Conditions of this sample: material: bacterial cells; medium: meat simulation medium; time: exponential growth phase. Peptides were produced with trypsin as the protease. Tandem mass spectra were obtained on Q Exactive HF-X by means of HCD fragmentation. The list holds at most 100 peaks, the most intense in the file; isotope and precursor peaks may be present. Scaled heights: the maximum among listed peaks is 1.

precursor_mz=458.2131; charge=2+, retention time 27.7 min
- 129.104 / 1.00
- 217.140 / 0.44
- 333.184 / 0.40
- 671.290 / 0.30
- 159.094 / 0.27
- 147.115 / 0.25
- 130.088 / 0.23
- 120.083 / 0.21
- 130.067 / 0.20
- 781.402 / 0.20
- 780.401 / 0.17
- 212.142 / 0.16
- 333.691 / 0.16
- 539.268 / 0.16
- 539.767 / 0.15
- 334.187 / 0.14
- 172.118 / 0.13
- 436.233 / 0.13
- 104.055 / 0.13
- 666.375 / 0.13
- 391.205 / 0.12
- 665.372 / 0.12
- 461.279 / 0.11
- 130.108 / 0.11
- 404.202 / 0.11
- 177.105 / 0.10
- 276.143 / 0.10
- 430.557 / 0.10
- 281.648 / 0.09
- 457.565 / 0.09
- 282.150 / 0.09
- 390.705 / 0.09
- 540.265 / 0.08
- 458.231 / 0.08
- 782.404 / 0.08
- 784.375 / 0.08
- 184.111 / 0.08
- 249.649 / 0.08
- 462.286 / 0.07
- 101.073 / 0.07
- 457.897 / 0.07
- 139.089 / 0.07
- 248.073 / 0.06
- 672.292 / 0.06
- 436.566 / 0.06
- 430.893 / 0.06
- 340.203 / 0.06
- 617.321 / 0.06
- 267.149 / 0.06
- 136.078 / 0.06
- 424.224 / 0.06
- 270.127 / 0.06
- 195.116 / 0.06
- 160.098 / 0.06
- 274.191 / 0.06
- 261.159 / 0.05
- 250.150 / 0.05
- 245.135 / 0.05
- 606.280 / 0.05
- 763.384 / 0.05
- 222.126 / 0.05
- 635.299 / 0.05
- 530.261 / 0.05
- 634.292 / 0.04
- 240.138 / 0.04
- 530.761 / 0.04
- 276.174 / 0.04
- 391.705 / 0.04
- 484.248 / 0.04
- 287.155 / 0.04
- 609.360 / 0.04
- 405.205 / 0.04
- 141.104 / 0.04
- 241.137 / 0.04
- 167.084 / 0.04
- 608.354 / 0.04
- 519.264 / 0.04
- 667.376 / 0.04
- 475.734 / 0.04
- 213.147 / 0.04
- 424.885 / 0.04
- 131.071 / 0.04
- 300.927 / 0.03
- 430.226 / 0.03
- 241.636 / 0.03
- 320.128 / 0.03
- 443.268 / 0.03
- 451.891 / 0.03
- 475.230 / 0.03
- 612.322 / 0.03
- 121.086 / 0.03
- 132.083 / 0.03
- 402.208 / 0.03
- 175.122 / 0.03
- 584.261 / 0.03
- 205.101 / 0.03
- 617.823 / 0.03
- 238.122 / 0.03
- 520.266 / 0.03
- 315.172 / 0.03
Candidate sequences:
  MISC[Carbamidomethyl]YNK - fairly high, 95%
Calculated mass: 914.3990 Da | Mass error: +13.8 ppm | Intensity explained: 30% | Bond coverage: 6 of 6 | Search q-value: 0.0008
Interpreted peaks: 129.104 = y1-H2O | 217.140 = a2 | 671.290 = y5 | 147.115 = y1 | 130.088 = y1-NH3 | 104.055 = M immonium | 130.108 = y1-H2O 13C | 784.375 = y6 | 672.292 = y5 13C | 136.078 = Y immonium | 424.224 = y3 | 261.159 = y2 | 245.135 = b2 | 584.261 = y4